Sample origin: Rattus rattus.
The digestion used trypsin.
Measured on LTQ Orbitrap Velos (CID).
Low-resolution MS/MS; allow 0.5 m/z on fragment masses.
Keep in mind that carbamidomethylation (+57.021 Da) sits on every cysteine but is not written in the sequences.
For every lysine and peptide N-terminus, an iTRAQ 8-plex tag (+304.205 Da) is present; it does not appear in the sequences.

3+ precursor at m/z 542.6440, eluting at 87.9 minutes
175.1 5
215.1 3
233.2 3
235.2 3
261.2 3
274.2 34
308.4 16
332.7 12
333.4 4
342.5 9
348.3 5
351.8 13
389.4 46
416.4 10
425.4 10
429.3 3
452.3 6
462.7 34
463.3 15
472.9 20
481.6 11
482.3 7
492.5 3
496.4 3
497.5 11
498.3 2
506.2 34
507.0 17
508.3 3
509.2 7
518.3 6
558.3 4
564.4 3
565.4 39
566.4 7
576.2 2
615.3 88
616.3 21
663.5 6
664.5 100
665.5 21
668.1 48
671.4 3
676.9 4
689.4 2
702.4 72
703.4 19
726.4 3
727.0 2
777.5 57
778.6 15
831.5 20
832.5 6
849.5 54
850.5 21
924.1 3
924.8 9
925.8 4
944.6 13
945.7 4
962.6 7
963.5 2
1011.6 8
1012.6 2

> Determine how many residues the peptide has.
Peptide length = 11 residues.

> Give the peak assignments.
y1 +R (175.1), y2 +V (274.2), y4 +ED (518.3), y5 +P (615.3), y5++ (308.4), y6 +S (702.4), y6++ (351.8), y7 +F (849.5), y7++ (425.4), y8 +L (962.6), y8++ (481.6), b1 +F (452.3), b2 +L (565.4), b3 +V (664.5), b4 +L (777.5), b5 +F (924.8), b5++ (462.7), b6 +S (1011.6), b6++ (506.2), y7-H2O (831.5), y7-H2O++ (416.4), y8-H2O (944.6), y8-H2O++ (472.9), b6-H2O++ (497.5), b9-H2O++ (668.1), y3 or b4++ (389.4), b2 M+1 (566.4), y5 M+1 (616.3), b3 M+1 (665.5), y6 M+1 (703.4), b4 M+1 (778.6), y7-H2O M+1 (832.5), y7 M+1 (850.5), b5 M+1 (925.8), y8-H2O M+1 (945.7), y8 M+1 (963.5), b6 M+1 (1012.6)

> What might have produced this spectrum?
FLVLFSPEDVR [very high]

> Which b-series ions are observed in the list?
b1, b2, b3, b4, b5 and b6.

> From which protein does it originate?
Poly [ADP-ribose] polymerase (Parp14, F1LZ05, Rattus norvegicus), residues 54 to 64; it is shared, with other genes numbering 1.

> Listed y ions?
y1, y2, y4, y5, y6, y7 and y8.